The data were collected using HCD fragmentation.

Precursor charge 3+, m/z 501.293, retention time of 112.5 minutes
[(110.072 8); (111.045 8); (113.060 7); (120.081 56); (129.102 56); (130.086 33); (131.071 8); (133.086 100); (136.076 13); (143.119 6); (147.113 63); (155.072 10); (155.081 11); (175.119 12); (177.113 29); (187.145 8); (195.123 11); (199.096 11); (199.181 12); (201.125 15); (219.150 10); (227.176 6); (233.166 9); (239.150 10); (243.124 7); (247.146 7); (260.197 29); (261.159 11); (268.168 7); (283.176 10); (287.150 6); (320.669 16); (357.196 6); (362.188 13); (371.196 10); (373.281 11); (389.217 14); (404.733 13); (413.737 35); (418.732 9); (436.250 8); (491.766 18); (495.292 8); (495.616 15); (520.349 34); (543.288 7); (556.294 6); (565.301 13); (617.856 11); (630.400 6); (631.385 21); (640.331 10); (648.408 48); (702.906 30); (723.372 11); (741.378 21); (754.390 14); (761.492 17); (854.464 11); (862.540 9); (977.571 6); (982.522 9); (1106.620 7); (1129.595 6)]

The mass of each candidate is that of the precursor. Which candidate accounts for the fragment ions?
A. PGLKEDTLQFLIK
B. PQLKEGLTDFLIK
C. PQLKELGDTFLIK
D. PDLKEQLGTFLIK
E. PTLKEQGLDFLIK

A, which is PGLKEDTLQFLIK.

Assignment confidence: very high
Peaks accounted for:
mz,ion
120.08,imm F
129.10,y1-H2O+
130.09,y1-NH3+
147.11,y1+
155.08,b2+
187.15,y3++
199.18,internal LI-CO
227.18,internal LI
233.17,internal FL-CO
260.20,y2+
261.16,internal FL
268.17,b3+
320.67,b6++
362.19,b7-H2O++
371.20,b7++
373.28,y3+
389.22,internal LQF
418.73,b8-H2O++
491.77,b9++
495.29,precursor-H2O+++
495.62,precursor-NH3+++
520.35,y4+
556.29,b10-H2O++
565.30,b10++
617.86,y10++
631.39,y5-NH3+
640.33,b6+
648.41,y5+
702.91,y12++
723.37,b7-H2O+
741.38,b7+
761.49,y6+
854.46,b8+
862.54,y7+
977.57,y8+
982.52,b9+
1106.62,y9+
1129.60,b10+